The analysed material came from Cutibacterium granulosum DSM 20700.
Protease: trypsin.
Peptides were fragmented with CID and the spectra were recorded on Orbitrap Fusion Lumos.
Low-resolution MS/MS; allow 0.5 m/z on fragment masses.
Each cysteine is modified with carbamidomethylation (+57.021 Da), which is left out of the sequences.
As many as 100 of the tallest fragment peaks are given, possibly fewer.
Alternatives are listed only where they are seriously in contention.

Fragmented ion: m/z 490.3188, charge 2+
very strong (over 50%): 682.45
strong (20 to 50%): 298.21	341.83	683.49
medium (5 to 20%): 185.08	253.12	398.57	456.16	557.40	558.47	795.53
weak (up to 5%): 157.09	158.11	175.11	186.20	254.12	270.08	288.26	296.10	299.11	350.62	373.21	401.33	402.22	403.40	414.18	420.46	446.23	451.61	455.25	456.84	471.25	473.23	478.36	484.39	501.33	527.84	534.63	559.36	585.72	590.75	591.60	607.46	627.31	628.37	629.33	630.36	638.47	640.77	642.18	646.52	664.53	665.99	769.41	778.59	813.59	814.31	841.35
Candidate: ALIPVLPTR, 0.99
Modified residues: none
Formula: C46H82N12O11
Calculated mass: 978.6226 Da
Precursor mass error: +0.5 ppm
Explained intensity: 61%
Bonds covered: 3 of 8
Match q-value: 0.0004
Organism: Cutibacterium granulosum
Stretches of unproven order: A1-L2, P4-L6, P7-R9
Peaks accounted for: 682.45 -> y6; 298.21 -> b3; 683.49 -> y6 iso1; 341.83 -> y6^2+; 185.08 -> b2; 795.53 -> y7; 373.21 -> y3